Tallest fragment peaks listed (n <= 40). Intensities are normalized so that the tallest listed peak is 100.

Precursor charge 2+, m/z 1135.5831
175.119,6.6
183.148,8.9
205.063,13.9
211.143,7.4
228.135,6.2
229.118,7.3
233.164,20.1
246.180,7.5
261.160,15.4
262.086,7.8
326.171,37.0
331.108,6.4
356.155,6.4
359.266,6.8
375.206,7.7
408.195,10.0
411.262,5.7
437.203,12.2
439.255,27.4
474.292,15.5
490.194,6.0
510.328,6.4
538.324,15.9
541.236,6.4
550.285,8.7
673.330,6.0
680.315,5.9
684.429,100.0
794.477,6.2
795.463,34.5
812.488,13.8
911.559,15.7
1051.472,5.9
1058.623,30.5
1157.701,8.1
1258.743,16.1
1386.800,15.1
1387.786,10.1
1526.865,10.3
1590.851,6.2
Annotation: y2 246.180, y3 359.266, y4 474.292, y6 684.429, y7 812.488, y8 911.559, y9 1058.623, y10 1157.701, y11 1258.743, y13 1386.800, y15 1590.851, b2 261.160, b3 408.195, y7-H2O 794.477, y7-NH3 795.463, y15-CH4SO 1526.865, b8-CH4SO 673.330, a2 233.164, int PL-CO 183.148, int M(+15.99)G 205.063, int PL 211.143, int VQ 228.135, int LD 229.118, int M(+15.99)GG 262.086, int PLD 326.171, int FVQ 375.206, int PLDL 439.255, int PLDLV 538.324
Assignment: FIM(+15.99)GGSAGM(+15.99)GATVFVQPLDLVK - very strong, 99%
Modified residues: oxidation on M3 and oxidation on M9 | Elemental formula: C102H164N24O30S2 | Monoisotopic mass: 2269.1487 Da | Bond coverage: 13 of 21 | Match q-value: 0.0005 | Precursor neutral mass: 2269.152 Da

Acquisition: The protease used was trypsin. The mass spectrometer was Orbitrap Fusion Lumos.